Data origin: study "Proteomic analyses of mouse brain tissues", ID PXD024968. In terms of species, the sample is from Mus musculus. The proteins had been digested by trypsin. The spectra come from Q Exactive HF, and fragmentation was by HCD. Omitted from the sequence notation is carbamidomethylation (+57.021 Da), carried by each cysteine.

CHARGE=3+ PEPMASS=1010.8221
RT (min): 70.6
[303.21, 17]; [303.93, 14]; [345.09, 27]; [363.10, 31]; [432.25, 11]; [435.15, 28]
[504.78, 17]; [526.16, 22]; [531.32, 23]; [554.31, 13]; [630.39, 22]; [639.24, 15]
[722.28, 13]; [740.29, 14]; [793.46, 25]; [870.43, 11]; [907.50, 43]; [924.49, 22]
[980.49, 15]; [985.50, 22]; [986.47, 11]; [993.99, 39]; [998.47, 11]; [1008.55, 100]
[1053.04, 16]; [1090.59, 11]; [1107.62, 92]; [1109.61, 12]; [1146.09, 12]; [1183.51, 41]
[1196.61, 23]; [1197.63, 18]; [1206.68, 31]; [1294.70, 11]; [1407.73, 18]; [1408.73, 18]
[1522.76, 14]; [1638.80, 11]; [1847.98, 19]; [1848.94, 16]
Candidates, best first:
1. DSCYLTWKEPLDDGGSVVTNYVVERK, probability 99%
Molecular formula: C133H204N34O45S
Calculated monoisotopic mass: 3029.4441 Da
Intensity explained: 77%
Bond coverage: 16 of 25
Order taken from the database: D1-C3, K8-E9, P10-D13, G14-S16, R25-K26
Peak labels:
[303.21, 17] [y(2)]; [303.93, 14] [?]; [345.09, 27] [b(3)-H2O]; [363.10, 31] [b(3)]; [432.25, 11] [y(3)]; [435.15, 28] [?]
[504.78, 17] [y(8)^2]; [526.16, 22] [b(4)]; [531.32, 23] [y(4)]; [554.31, 13] [y(9)^2]; [630.39, 22] [y(5)]; [639.24, 15] [b(5)]
[722.28, 13] [b(6)-H2O]; [740.29, 14] [b(6)]; [793.46, 25] [y(6)]; [870.43, 11] [?]; [907.50, 43] [y(7)]; [924.49, 22] [y(17)^2]
[980.49, 15] [y(18)-NH3^2]; [985.50, 22] [?]; [986.47, 11] [?]; [993.99, 39] [?]; [998.47, 11] [?]; [1008.55, 100] [y(8)]
[1053.04, 16] [y(19)^2]; [1090.59, 11] [y(9)-NH3]; [1107.62, 92] [y(9)]; [1109.61, 12] [?]; [1146.09, 12] [y(20)^2]; [1183.51, 41] [b(9)]
[1196.61, 23] [y(21)^2]; [1197.63, 18] [?]; [1206.68, 31] [y(10)]; [1294.70, 11] [?]; [1407.73, 18] [y(13)]; [1408.73, 18] [y(13) iso1]
[1522.76, 14] [?]; [1638.80, 11] [?]; [1847.98, 19] [y(17)]; [1848.94, 16] [?]